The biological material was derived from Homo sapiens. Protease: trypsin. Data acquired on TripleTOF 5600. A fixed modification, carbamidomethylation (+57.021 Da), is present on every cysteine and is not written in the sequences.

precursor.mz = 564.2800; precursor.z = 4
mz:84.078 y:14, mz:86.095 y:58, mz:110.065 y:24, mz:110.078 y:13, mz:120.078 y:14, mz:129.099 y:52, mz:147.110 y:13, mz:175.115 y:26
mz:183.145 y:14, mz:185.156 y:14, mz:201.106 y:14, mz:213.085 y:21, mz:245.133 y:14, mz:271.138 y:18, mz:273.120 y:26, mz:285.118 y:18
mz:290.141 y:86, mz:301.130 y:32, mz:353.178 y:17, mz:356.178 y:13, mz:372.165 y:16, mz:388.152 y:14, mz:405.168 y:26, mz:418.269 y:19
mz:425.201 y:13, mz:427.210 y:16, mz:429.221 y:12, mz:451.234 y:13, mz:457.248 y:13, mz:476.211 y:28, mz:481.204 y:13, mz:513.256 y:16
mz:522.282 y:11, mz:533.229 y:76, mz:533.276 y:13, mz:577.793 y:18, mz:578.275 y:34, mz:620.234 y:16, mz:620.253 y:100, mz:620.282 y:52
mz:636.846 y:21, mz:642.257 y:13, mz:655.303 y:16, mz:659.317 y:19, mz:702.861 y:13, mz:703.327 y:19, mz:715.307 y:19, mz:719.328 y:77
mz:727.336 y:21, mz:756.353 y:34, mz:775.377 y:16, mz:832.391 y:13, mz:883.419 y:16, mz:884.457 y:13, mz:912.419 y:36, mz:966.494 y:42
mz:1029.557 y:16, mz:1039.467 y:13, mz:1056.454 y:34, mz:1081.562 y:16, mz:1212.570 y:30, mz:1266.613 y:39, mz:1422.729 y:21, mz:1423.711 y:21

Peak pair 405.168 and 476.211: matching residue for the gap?
They sit 71.043 apart, and that matches alanine (A) (residue mass 71.037).

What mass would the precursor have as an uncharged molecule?
Neutral mass: 2253.091 Da; formula: (m/z − 1.00728) × 4.

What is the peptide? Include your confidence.
GVNWAAFHPTMPLIVSGADDR 0.99

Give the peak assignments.
620.253 y6 | 290.141 y2 | 719.328 y7 | 533.229 y5 | 86.095 Imm-L/I | 129.099 a2 | 1212.570 b11 | 476.211 y4 | 405.168 y3 | 175.115 y1 | 273.120 y2-NH3 | 703.327 b13-NH3^2+ | 271.138 b3 | 513.256 y10-NH3^2+ | 372.165 NWA internal | 883.419 b8 | 655.303 b12^2+ | 120.078 Imm-F | 388.152 y3-NH3 | 702.861 b13-H2O^2+

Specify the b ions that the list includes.
b3, b8, b11 and b12.

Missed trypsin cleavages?
It has none.

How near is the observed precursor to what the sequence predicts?
Since the calculated m/z is 564.2823, the error works out to -4.1 ppm.

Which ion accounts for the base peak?
mz=620.253; ion=y6; description=the last 6 residues (SGADDR), charge 1+